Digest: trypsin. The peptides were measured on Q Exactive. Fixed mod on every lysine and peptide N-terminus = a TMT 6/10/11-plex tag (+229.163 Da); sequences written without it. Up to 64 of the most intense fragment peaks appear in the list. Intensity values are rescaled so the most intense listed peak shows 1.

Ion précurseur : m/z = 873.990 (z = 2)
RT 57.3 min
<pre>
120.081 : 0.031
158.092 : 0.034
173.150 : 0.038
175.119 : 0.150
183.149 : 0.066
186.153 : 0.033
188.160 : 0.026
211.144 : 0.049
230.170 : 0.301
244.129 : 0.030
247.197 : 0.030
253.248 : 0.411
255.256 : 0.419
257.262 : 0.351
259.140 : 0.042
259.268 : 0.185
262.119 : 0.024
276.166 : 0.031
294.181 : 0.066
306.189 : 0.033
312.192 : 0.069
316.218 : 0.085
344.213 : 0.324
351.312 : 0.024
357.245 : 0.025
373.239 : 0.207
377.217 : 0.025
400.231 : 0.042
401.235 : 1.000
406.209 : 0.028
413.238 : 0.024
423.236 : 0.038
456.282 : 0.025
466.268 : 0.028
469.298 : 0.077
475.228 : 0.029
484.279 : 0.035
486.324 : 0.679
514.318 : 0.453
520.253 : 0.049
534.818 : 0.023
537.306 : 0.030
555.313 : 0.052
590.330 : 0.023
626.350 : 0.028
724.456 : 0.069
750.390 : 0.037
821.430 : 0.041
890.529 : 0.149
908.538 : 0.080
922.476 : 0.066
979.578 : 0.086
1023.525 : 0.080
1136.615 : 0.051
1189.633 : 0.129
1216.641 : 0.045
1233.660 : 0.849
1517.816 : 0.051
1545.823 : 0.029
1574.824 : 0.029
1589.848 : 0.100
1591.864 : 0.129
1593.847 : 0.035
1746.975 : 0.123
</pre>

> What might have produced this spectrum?
NGIPLTTAAAANFTR
Estimated confidence: very high

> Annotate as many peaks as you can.
175.119	y1
276.166	y2
423.236	y3
750.390	y7
821.430	y8
922.476	y9
1023.525	y10
1136.615	y11
1233.660	y12
344.213	b1
401.235	b2
514.318	b3
724.456	b5
158.092	y1-17
259.140	y2-17
406.209	y3-17
520.253	y4-17
1216.641	y12-17
908.538	b7-18
979.578	b8-18
316.218	a1
373.239	a2
486.324	a3
1746.975	precursor
183.149	int(IP-28)
211.144	int(IP)
244.129	int(TAA)
262.119	int(NF)
294.181	int(PLT-18)
312.192	int(PLT)
413.238	int(PLTT)
484.279	int(PLTTA)
555.313	int(PLTTAA)
120.081	F immonium
230.170	cleaved tag

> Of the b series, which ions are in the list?
b1, b2, b3 and b5.

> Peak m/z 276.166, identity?
At m/z 276.166: y2, corresponding to the last 2 residues (TR), charge 1+.

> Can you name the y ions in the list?
y1, y2, y3, y7, y8, y9, y10, y11 and y12.

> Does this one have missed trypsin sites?
It has none.